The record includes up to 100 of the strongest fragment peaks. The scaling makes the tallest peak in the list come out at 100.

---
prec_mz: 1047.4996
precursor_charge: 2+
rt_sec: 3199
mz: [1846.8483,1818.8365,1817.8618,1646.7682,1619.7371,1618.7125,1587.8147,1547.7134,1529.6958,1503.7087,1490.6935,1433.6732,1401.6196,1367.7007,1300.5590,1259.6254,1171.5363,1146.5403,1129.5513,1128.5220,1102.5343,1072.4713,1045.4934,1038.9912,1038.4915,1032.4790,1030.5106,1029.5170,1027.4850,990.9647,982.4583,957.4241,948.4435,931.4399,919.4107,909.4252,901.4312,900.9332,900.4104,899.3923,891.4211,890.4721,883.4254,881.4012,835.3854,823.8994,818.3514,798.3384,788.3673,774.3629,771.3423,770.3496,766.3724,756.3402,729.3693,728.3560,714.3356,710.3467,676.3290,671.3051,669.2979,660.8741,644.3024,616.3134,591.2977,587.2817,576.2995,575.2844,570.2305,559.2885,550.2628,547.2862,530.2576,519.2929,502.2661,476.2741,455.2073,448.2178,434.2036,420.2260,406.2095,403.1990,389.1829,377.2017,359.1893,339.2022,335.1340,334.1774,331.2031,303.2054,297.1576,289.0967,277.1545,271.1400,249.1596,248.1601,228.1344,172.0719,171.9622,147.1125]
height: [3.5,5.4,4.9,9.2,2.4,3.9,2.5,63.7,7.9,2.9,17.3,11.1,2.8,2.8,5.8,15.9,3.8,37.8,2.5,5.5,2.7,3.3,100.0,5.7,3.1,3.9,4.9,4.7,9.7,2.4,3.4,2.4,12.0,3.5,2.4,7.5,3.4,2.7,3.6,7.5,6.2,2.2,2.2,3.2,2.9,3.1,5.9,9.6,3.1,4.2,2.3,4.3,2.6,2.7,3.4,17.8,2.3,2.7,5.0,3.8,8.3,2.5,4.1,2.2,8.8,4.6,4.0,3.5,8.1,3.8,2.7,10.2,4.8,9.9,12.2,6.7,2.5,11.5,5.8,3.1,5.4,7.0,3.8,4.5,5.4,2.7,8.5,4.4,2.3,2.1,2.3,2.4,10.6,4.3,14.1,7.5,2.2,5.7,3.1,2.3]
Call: LYGNVGGC(pam)ITPGYHDVETK
Confidence: fairly confident
Also possible: none in contention
Modified residues: propionamide on C8 | Elemental formula: C92H140N24O30S | Calculated mass: 2092.9888 Da | Bond coverage: 16 of 18 | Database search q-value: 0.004 | Organism: Segatella baroniae | Neutral mass: 2092.985 Da
Fragment matches: 147.1125 -> y1, 172.0719 -> internal GN, 248.1601 -> y2, 249.1596 -> a2, 271.1400 -> internal GNV, 277.1545 -> b2, 289.0967 -> internal GGC(pam), 334.1774 -> b3, 335.1340 -> internal YGN, 359.1893 -> y3-H2O, 377.2017 -> y3, 389.1829 -> internal C(pam)IT, 420.2260 -> a4, 434.2036 -> internal YGNV, 448.2178 -> b4, 476.2741 -> y4, 519.2929 -> a5, 530.2576 -> b5-NH3, 547.2862 -> b5, 570.2305 -> internal PGYHD, 587.2817 -> b6-NH3, 591.2977 -> y5, 644.3024 -> b7-NH3, 669.2979 -> internal PGYHDV, 710.3467 -> y6-H2O, 728.3560 -> y6, 774.3629 -> y14^2, 818.3514 -> b8-NH3, 823.8994 -> y15^2, 835.3854 -> b8, 891.4211 -> y7, 900.4104 -> y17-H2O^2, 909.4252 -> y17^2, 931.4399 -> b9-NH3, 982.4583 -> y18-NH3^2, 990.9647 -> y18^2, 1027.4850 -> y9-H2O, 1032.4790 -> b10-NH3, 1038.4915 -> precursor-H2O^2, 1038.9912 -> precursor-NH3^2, 1045.4934 -> y9, 1128.5220 -> y10-H2O, 1259.6254 -> y11, 1433.6732 -> y12, 1490.6935 -> y13, 1503.7087 -> b14, 1529.6958 -> y14-H2O, 1547.7134 -> y14, 1618.7125 -> b15, 1646.7682 -> y15, 1817.8618 -> y17, 1818.8365 -> a17, 1846.8483 -> b17

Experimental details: Sample species: Segatella baroniae B14. Prevotella bryantii B14 was grown anaerobically with or without monensin (ethanol vehicle control) and sampled over 72 h for label-free proteomics. The design compares monensin-treated and control cultures across time points, with triplicate cultures. The sample: strain: B14; material: cells; medium: M2-B. The protease used was trypsin. MS2 spectra: HCD, acquired on Q Exactive HF.